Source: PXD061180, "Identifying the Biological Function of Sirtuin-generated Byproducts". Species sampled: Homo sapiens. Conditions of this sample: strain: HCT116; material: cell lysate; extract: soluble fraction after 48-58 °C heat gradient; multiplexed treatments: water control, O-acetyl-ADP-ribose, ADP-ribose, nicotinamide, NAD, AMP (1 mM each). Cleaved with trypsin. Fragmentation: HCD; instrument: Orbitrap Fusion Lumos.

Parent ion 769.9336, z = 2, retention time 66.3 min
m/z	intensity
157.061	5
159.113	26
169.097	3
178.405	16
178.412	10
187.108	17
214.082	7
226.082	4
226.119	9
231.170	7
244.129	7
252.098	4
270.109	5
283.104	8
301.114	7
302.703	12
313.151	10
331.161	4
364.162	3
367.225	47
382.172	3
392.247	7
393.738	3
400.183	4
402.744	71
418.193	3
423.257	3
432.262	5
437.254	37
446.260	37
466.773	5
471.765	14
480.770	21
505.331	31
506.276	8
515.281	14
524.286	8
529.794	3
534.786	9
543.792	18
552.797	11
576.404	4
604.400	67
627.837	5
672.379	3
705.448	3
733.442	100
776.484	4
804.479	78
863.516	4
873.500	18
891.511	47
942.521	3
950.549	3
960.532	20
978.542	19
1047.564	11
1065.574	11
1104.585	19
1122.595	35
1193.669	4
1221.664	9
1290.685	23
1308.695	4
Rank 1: (tmtpro)-SLVEASSSGVSVL (0.99)
Formula: C60[13C]7H116N14[15N]2O24
Monoisotopic mass: 1537.8524 Da
Explained intensity: 58%
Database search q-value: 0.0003
Protein: Proliferation-associated protein 2G4 (PA2G4, Q9UQ80)
Protein's organism: Homo sapiens
Neutral mass: 1537.853 Da
Specificity: one end was not made by the enzyme
Fragment ions:
- internal-VS-CO, 159.113
- internal-VS-H2O, 169.097
- internal-VS, 187.108
- internal-SGV-H2O, 226.119
- y2, 231.170
- internal-SGV, 244.129
- internal-SSGV, 331.161
- b1, 392.247
- b2, 505.331
- a3, 576.404
- b3, 604.400
- a4, 705.448
- b4, 733.442
- a5, 776.484
- b5, 804.479
- a6, 863.516
- b6-H2O, 873.500
- b6, 891.511
- a7, 950.549
- b7-H2O, 960.532
- b7, 978.542
- b8-H2O, 1047.564
- b8, 1065.574
- b9-H2O, 1104.585
- b9, 1122.595
- a10, 1193.669
- b10, 1221.664
- b11-H2O, 1290.685
- b11, 1308.695